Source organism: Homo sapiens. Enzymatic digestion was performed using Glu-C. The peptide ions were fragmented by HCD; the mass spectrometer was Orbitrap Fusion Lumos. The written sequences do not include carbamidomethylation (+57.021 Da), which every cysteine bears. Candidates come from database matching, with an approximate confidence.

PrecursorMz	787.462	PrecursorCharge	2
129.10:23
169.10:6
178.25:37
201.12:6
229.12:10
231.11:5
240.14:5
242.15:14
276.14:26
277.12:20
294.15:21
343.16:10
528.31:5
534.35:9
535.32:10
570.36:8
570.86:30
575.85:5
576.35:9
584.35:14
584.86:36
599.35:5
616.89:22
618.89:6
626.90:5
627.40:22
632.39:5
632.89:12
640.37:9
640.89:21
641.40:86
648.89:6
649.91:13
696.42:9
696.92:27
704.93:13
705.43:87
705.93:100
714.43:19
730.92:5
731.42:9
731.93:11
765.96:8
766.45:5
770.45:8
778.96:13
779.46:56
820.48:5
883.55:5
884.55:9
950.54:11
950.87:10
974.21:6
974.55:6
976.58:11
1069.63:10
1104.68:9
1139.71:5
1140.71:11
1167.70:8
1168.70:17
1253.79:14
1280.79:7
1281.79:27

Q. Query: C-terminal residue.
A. Phenylalanine, F.

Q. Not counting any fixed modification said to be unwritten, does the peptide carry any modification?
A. Modifications to report: none.

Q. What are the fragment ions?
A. 276.14 = y2-H2O, 277.12 = y2-NH3, 294.15 = y2, 343.16 = b4, 575.85 = b11-NH3++, 584.35 = b11++, 599.35 = b6, 632.39 = b12-NH3++, 640.89 = b12++, 696.42 = b13-NH3++, 704.93 = b13++, 730.92 = y13++, 778.96 = precursor-NH3++, 883.55 = b8, 1139.71 = a11, 1167.70 = b11, 1280.79 = b12

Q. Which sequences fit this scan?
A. LGGDKKRKGQVIQF, high

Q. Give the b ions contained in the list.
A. b4, b6, b8, b11, b12 and b13.

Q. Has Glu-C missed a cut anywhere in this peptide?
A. The peptide contains none.